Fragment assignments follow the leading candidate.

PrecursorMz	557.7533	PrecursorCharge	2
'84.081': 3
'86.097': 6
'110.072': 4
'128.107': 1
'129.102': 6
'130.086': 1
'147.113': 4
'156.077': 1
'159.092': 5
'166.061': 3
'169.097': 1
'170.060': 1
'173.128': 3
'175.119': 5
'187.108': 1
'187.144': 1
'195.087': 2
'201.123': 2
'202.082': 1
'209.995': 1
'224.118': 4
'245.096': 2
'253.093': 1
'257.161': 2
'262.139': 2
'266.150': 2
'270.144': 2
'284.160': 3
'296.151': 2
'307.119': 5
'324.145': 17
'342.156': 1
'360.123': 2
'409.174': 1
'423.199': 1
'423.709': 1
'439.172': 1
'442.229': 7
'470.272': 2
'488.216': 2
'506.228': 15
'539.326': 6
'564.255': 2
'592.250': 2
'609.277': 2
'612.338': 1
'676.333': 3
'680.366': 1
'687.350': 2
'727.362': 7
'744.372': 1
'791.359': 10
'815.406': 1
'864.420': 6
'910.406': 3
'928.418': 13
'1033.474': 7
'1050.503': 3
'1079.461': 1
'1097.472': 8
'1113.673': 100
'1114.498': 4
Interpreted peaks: Imm-K-NH3 (84.081), Imm-L/I (86.097), Imm-H (110.072), y1-H2O (129.102), y1-NH3 (130.086), y1 (147.113), Imm-W (159.092), y2 (262.139), a2 (296.151), b2 (324.145), internal-PM(ox)D (360.123), y3 (409.174), internal-HN(deam)GI (423.199), b3 (439.172), y4-CH4SO (442.229), y4-H2O (488.216), y4 (506.228), b5-NH3 (592.250), b5 (609.277), y6-CH4SO (612.338), y6 (676.333), y7-CH4SO (727.362), y7 (791.359), y8-CH4SO (864.420), y8-H2O (910.406), y8 (928.418), prec (1114.498)
ID: WHN(deam)GIPM(ox)DK (98%)
Mods: deamidation on N3 and oxidation on M7
Elemental formula: C49H71N13O15S
Precursor error: +0.6 ppm
Protein: Peptide/opine/nickel ABC uptake transporter, substrate-binding protein (NVIE_016160, A0A060HK31)
Position in protein: 499-507
Order not fixed by the main ion series: G4-I5

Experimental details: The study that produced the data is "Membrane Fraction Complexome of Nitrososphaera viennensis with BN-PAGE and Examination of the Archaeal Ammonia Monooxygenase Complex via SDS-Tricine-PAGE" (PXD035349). This sample is of Nitrososphaera viennensis EN76 origin. Sample conditions: strain: EN76; material: membrane fraction; medium: freshwater medium with ammonium chloride and pyruvate; setting: continuous bioreactor culture; extract: n-dodecyl-beta-D-maltoside solubilised membrane proteins, gel bands. Cleaved with trypsin. The data come from Q Exactive HF. Fragments with a clear isotope pattern were recalculated as singly charged ions.